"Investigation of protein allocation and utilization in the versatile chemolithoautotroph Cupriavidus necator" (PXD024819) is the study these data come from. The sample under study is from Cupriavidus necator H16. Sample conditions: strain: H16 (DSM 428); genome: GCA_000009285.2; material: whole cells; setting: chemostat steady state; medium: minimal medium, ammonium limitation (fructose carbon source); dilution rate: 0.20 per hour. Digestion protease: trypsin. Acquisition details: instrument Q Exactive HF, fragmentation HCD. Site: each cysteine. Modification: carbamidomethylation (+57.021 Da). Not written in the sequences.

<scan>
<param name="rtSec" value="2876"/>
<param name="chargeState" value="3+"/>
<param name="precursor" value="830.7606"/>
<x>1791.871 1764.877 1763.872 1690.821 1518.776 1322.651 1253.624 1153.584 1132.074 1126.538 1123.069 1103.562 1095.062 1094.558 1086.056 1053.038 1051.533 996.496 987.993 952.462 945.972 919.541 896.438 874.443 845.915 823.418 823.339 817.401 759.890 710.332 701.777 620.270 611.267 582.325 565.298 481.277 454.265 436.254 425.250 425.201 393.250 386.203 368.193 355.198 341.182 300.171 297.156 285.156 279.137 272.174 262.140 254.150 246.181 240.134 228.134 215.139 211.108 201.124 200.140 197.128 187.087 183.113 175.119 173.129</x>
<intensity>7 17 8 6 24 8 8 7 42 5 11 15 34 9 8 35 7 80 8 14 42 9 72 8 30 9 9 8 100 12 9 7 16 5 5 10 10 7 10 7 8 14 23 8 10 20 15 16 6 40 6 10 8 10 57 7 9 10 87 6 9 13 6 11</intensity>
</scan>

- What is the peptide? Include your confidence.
  NLGTLTVTGDPVQCDRIEQFVK [firm]

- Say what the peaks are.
  173.129 → internal TV-CO
183.113 → internal TV-H2O
197.128 → y3++
200.140 → a2
201.124 → internal TV
211.108 → b2-NH3
215.139 → internal TL
228.134 → b2
246.181 → y2
285.156 → b3
368.193 → b4-H2O
386.203 → b4
393.250 → y3
481.277 → b5-H2O
582.325 → b6-H2O
759.890 → y12++
817.401 → y13++
845.915 → y14++
896.438 → y15++
919.541 → y7
945.972 → y16++
996.496 → y17++
1051.533 → b11-H2O
1053.038 → y18++
1094.558 → y19-H2O++
1103.562 → y19++
1132.074 → y20++
1322.651 → y10
1518.776 → y12
1690.821 → y14
1791.871 → y15
Likely also present: LWPAQKPVDAQTTVELVGEYDK [z=3] - y2 262.140, b2 300.171, y3 425.201, y5 611.267, y6 710.332, y7 823.418, y8 952.462, y11 1253.624, y16 1763.872